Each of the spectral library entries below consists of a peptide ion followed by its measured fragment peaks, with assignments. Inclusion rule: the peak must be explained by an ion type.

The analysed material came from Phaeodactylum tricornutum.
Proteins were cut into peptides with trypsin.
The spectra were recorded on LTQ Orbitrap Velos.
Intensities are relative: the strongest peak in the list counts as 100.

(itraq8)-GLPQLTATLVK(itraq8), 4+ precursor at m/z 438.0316
173.092 | 3 int. TA
187.143 | 3 int. LT-CO
215.139 | 3 int. LT
226.118 | 9 int. PQ
226.162 | 3 y1²⁺
275.695 | 12 y2²⁺
305.209 | 7 tag ion
339.203 | 3 int. LPQ
362.230 | 29 b1
447.320 | 10 a2
451.315 | 100 y1
459.796 | 4 y6-H2O²⁺
475.315 | 46 b2
550.384 | 31 y2
629.394 | 2 y9-NH3²⁺
663.469 | 4 y3
700.426 | 22 b4
764.516 | 2 y4
813.510 | 9 b5
1068.632 | 9 b8-H2O
Chance of being right: 0.99

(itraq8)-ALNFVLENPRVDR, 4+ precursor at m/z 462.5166
175.119 | 18 y1
228.133 | 3 int. LN
321.688 | 2 y5²⁺
348.252 | 2 a1
361.187 | 2 int. NFV
376.246 | 45 b1
378.708 | 7 y6²⁺
443.231 | 12 y7²⁺
489.330 | 16 b2
499.772 | 100 y8²⁺
549.307 | 56 y9²⁺
575.382 | 2 a3
603.373 | 24 b3
622.840 | 36 y10²⁺
625.337 | 4 y5-NH3
671.349 | 7 y11-NH3²⁺
679.863 | 22 y11²⁺
739.382 | 3 y6-NH3
750.440 | 7 b4
868.427 | 4 y7-NH3
Chance of being right: 0.99

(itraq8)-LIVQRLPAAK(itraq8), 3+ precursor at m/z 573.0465
305.209 | 56 tag ion
418.292 | 100 b1
451.316 | 75 y1
457.806 | 54 b5²⁺
514.350 | 22 b6²⁺
522.352 | 22 y2
531.377 | 51 b2
593.387 | 18 y3
593.878 | 33 y8²⁺
630.447 | 18 b3
633.902 | 14 b9²⁺
650.424 | 75 y9²⁺
690.441 | 80 y4
803.525 | 25 y5
897.586 | 15 b5-NH3
1266.804 | 24 b9
Chance of being right: 0.99

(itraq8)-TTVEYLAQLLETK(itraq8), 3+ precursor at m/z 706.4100
101.071 | 13 Q immonium
136.076 | 62 Y immonium
185.128 | 4 int. LA
199.180 | 6 int. LL-CO
200.103 | 17 int. AQ
214.155 | 7 int. QL-CO
227.175 | 5 int. LL
242.149 | 5 int. QL
243.133 | 5 int. LE
305.209 | 9 tag ion
313.187 | 10 int. LAQ
406.259 | 5 b1
451.315 | 43 y1
507.305 | 7 b2
509.314 | 3 y6-H2O²⁺
552.363 | 56 y2
606.374 | 15 b3
663.396 | 15 y3-H2O
681.405 | 67 y3
735.416 | 81 b4
794.490 | 63 y4
870.482 | 4 a5
889.565 | 3 y5-H2O
898.479 | 100 b5
1011.563 | 48 b6
1035.630 | 6 y6
1082.599 | 43 b7
1106.671 | 5 y7
1210.659 | 40 b8
1323.744 | 7 b9
Chance of being right: 0.99

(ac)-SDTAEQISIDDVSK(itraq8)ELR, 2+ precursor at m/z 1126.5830
101.071 | 5 Q immonium
173.092 | 8 int. TA
175.119 | 18 y1
201.087 | 15 int. AE
217.083 | 4 a2
227.066 | 34 b2-H2O
240.097 | 8 int. EQ-H2O
245.077 | 8 b2
258.108 | 12 int. EQ
288.203 | 19 y2
302.134 | 8 int. TAE
318.130 | 20 a3
328.114 | 100 b3-H2O
346.124 | 56 b3
399.151 | 98 b4-H2O
417.162 | 58 b4
417.244 | 6 y3
528.193 | 7 b5-H2O
546.204 | 22 b5
733.410 | 5 y10²⁺
849.537 | 6 y4
919.547 | 4 y5-NH3
936.574 | 13 y5
1018.625 | 4 y6-NH3
1035.643 | 38 y6
1133.654 | 4 y7-NH3
1150.665 | 27 y7
1265.697 | 24 y8
1378.774 | 12 y9
1448.794 | 7 y10-NH3
1465.810 | 57 y10
1578.893 | 24 y11
1689.929 | 7 y12-NH3
1706.970 | 5 y12
1835.919 | 4 b14
Chance of being right: 0.99